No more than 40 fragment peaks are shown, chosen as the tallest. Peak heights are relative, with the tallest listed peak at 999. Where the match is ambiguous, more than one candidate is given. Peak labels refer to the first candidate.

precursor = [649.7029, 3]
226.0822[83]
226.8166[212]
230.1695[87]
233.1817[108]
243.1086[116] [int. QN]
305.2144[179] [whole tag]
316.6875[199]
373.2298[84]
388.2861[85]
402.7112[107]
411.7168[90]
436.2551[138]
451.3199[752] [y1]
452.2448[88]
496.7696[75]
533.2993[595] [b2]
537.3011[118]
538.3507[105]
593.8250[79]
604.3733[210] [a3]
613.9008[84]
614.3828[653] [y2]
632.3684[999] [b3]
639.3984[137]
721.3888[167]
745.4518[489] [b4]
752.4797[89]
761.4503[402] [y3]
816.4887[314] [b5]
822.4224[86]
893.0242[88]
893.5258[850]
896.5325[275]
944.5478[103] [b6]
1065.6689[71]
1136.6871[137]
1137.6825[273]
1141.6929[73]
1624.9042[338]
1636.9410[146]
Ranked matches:
* (+304.21)-NNVIAQNQFYK(+304.21), probability 0.99
Modified residues: a TMTpro tag on the N-terminus and a TMTpro tag on K11; Molecular formula: C76[13C]14H141N19[15N]4O24; Theoretical neutral mass: 1946.0871 Da; Precursor mass error: -0.1 ppm; Share of listed intensity explained: 52%; From protein: Right handed beta helix domain-containing protein (Bd1141, Q6MNU3); Position in protein: 337-347; Measured neutral mass: 1946.087 Da; Order not fixed by the main ion series: N1-N2, N7-Q8

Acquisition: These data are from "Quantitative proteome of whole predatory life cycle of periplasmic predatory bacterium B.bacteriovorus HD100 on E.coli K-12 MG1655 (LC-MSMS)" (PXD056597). Species: Bdellovibrio bacteriovorus HD100. Sample conditions: strain: HD100 and K-12 MG1655; material: cell pellet; genotype: wild type; medium: Ca/HEPES buffer. Protease for the digest: trypsin. The peptides were measured on Orbitrap Fusion Lumos.